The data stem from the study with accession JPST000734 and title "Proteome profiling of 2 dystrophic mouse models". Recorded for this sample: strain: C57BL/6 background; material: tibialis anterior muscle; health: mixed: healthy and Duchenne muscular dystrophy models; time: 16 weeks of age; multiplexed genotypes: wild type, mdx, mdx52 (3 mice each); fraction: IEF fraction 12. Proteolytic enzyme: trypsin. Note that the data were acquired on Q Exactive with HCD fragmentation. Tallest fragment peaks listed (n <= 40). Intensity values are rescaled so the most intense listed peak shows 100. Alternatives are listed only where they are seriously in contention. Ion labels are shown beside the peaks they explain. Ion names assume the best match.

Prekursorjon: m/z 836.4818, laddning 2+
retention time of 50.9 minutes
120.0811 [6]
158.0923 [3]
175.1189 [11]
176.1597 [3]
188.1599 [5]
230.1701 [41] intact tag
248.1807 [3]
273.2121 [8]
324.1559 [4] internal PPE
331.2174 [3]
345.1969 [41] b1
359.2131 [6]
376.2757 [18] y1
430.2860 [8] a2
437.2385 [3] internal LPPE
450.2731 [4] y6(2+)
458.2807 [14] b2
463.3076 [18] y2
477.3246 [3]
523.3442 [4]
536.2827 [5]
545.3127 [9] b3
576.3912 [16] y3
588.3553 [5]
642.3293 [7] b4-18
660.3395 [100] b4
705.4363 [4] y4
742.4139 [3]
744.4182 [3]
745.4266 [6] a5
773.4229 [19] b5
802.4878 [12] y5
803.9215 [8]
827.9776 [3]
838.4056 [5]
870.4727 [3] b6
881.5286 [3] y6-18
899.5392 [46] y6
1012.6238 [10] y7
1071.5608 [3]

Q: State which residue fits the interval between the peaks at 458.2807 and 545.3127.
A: Taking the difference yields 87.0320, in agreement with serine (S), residue mass 87.0320.

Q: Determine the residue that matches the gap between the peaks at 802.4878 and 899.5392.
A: The match is proline (P): gap 97.0514, residue mass 97.0528.

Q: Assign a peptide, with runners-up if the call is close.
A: (+229.16)-DISDLPPELSK(+229.16) - confident

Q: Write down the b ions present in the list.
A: b1, b2, b3, b4, b5 and b6.